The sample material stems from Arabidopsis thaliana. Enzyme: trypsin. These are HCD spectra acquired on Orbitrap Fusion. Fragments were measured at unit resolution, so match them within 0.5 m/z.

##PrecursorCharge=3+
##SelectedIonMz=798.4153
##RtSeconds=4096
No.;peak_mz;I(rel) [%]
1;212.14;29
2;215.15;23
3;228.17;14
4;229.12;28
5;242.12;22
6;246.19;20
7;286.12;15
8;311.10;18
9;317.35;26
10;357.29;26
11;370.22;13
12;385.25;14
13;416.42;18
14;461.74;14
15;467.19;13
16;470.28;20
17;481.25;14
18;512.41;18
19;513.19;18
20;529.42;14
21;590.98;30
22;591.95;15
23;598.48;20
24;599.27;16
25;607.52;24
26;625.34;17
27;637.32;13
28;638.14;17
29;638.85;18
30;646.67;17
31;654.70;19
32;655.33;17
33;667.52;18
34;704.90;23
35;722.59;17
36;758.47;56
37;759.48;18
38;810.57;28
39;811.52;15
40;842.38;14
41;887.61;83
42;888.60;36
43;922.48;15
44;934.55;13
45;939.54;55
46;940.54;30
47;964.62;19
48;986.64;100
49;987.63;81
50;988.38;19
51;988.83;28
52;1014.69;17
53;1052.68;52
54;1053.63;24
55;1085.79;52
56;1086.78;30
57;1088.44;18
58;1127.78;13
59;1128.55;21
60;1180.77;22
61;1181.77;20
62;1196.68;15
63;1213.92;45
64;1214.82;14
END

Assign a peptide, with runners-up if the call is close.
SLSHSIGQELQQVVENDLVAAR (0.99)

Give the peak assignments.
986.64 (y9), 887.61 (y8), 758.47 (y7), 939.54 (b9), 1052.68 (b10), 1085.79 (y10), 1213.92 (y11), 888.60 (y8 isotope), 590.98 (b11 2+), 940.54 (b9 isotope), 1086.78 (y10 isotope), 810.57 (b8), 317.35 (y3), 607.52 (y11 2+ or b6-H2O), 1180.77 (b11), 246.19 (y2), 1181.77 (b11 isotope), 512.41 (b5), 416.42 (y4), 759.48 (y7 isotope), 811.52 (b8 isotope), 1214.82 (y11 isotope), 529.42 (y5)